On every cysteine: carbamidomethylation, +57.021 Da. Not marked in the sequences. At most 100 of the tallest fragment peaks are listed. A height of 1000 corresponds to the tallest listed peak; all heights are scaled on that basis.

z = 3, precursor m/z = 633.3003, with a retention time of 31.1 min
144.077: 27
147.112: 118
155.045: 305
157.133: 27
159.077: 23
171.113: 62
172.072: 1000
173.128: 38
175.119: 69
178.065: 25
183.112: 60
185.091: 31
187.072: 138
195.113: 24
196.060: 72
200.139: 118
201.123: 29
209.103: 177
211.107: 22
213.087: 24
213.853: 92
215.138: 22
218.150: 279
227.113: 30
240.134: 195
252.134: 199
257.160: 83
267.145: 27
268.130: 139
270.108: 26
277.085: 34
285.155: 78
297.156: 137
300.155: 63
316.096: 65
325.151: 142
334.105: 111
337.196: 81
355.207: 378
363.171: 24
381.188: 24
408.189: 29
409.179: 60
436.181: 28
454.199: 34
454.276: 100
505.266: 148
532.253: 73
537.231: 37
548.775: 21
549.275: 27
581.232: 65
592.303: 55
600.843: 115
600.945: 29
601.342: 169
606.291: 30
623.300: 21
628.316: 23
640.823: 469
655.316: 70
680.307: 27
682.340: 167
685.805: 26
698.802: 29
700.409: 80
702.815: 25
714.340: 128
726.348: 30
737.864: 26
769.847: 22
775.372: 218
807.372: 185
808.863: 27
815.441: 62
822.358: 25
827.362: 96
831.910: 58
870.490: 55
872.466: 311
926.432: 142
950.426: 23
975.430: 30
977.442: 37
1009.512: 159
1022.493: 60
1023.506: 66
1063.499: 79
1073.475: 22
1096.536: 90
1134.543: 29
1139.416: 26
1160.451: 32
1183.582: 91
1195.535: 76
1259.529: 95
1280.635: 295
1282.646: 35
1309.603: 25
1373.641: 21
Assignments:
147.11  y1 +K
218.15  y2 +A
355.21  y3 +H
454.28  y4 +V
601.34  y5 +F
700.41  y6 +V
815.44  y7 +D
872.47  y8 +G
1009.51  y9 +H
505.27  y9^2+
548.78  y10^2+ +S
1183.58  y11 +S
592.30  y11^2+
1280.64  y12 +P
640.82  y12^2+
714.34  y13^2+ +M[Oxidation]
807.37  y15^2+ +GE
172.07  b2 +GN
285.16  b3 +L
200.14  y2-18
201.12  y2-17
337.20  y3-18
682.34  y13-64^2+
769.85  y14-18^2+
775.37  y15-64^2+
155.05  b2-17
267.15  b3-18
268.13  b3-17
325.15  b4-17
454.20  b5-17
144.08  a2
257.16  a3
159.08  GE-28 internal
171.11  LG internal
185.09  PS internal
187.07  GE internal
209.10  HA internal
277.09  EM[Oxidation] internal
300.16  LGE internal
316.10  GEM[Oxidation]-18 internal
334.11  GEM[Oxidation] internal
409.18  PSSH internal
581.23  PSSHGD internal
549.28  y10^2+ isotope
Matches:
- GNLGEM[Oxidation]PSSHGDVFVHAK - near certain, 99%
Elemental formula: C81H124N24O27S; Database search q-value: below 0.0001; Protein: Dyp-type peroxidase C-terminal domain-containing protein (DPMN_065845, A0A9D4BSD4); Residues: 165-182; Taxon: Dreissena polymorpha; Measured neutral mass: 1896.879 Da

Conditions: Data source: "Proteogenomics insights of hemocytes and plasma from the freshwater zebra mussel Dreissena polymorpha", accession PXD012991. The sample material stems from Dreissena polymorpha. Proteins were digested with trypsin. Instrument: Q Exactive.